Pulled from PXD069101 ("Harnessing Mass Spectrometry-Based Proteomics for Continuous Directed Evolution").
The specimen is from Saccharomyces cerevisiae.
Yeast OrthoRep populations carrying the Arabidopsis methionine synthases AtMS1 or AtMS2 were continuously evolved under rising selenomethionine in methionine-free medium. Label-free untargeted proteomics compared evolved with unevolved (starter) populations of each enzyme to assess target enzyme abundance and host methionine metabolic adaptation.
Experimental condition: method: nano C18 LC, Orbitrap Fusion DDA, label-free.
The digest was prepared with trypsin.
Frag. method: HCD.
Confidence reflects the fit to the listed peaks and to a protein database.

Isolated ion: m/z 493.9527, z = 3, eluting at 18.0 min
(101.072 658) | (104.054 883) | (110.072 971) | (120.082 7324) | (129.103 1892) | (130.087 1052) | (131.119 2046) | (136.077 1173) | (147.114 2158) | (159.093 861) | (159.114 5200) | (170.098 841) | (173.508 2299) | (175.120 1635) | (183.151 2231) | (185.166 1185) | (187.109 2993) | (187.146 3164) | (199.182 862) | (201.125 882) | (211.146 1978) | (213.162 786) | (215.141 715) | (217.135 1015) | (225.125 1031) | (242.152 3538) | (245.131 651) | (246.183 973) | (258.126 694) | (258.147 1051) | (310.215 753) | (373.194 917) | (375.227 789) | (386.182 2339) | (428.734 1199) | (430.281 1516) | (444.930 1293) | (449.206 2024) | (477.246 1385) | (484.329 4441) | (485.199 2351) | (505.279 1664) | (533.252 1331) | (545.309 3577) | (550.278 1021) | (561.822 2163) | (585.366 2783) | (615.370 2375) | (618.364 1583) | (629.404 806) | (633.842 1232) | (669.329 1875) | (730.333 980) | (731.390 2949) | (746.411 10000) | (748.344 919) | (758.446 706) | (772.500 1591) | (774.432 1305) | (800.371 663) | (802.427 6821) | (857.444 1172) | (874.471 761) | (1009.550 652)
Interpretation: FPLIGGHEGAGVVVK 99%
Formula: C69H110N18O18
Theoretical neutral mass: 1478.8245 Da
Mass error: +7.9 ppm
Explained intensity: 21%
Bond coverage: 8 of 14
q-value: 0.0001
Protein: Alcohol dehydrogenase 5 (ADH5, P38113)
Position in protein: 64-78
Species: Saccharomyces cerevisiae
Residues the ladder does not order: G5-H7, G9-V13
Fragment assignments: y1 (147.114) | y2 (246.183) | y7 (629.404) | y8 (758.446) | y11 (1009.550) | y11++ (505.279) | y12++ (561.822) | y13++ (618.364) | y14+++ (444.930) | b2 (245.131) | y1-H2O (129.103) | y1-NH3 (130.087) | a2 (217.135) | imm(H) (110.072) | imm(F) (120.082)